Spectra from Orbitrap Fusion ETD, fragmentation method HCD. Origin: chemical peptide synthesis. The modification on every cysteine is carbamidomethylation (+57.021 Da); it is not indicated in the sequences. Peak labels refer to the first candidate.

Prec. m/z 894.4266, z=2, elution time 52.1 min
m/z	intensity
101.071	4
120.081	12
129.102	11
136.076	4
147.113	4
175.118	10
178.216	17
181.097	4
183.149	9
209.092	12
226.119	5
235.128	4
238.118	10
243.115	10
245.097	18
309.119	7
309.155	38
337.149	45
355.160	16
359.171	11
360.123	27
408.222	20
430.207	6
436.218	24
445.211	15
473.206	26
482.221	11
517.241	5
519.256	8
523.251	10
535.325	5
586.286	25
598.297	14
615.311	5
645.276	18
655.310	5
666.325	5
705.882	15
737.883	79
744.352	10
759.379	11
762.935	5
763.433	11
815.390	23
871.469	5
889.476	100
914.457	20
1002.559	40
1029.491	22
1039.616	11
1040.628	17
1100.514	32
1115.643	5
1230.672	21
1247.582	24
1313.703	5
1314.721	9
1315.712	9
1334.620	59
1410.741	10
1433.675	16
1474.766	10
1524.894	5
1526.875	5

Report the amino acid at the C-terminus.
Arginine, i.e. R.

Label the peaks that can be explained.
120.08 (F immonium), 136.08 (Y immonium), 175.12 (y1+), 209.09 (b2-H2O+), 226.12 (internal-PGA), 337.15 (b4-H2O+), 355.16 (b4+), 436.22 (b5-H2O+), 482.22 (y3+), 523.25 (b6-H2O+), 615.31 (y10-H2O++), 645.28 (y4+), 744.35 (y5+), 759.38 (b8+), 815.39 (y6+), 914.46 (y7+), 1029.49 (y8+), 1100.51 (y9+), 1247.58 (y10+), 1334.62 (y11+), 1433.68 (y12+)

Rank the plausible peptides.
EPGAVSFADVAVYFCR [0.99]